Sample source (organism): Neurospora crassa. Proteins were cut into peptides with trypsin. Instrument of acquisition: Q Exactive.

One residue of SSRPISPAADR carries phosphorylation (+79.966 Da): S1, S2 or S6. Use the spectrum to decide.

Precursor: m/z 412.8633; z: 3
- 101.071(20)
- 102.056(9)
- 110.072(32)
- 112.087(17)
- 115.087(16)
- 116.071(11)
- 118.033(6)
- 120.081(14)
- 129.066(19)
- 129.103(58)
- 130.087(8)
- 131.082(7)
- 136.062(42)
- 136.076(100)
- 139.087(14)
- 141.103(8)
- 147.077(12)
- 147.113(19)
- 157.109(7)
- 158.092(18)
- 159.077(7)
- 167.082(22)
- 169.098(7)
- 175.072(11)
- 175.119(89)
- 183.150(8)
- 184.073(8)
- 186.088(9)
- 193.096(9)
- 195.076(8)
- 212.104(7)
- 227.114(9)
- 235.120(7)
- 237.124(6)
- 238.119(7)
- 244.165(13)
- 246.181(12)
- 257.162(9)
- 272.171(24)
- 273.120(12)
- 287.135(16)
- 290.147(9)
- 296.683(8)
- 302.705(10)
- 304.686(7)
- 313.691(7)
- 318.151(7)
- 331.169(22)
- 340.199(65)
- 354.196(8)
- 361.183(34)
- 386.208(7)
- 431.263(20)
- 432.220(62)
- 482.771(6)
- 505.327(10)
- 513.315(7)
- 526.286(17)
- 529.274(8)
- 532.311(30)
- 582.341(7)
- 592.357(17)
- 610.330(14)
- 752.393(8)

SSRPIS(+79.97)PAADR, with S6 as the site. What is seen for b2 at 175.072 and b3 at 331.169 fits S6 and does not fit S2. b2 at 175.072 and b3 at 331.169 can be explained by S6 but not by S1.

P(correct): 0.99
Fragment matches: 175.119 = y1 | 290.147 = y2 | 361.183 = y3 | 432.220 = y4 | 529.274 = y5 | 175.072 = b2 | 331.169 = b3 | 157.109 = y1-H2O | 158.092 = y1-NH3 | 273.120 = y2-NH3 | 482.771 = y9-H3PO4(2+) | 526.286 = y10-H3PO4(2+) | 610.330 = b6-H3PO4 | 354.196 = b7-H3PO4(2+) | 147.077 = a2 | 112.087 = immonium R-NH3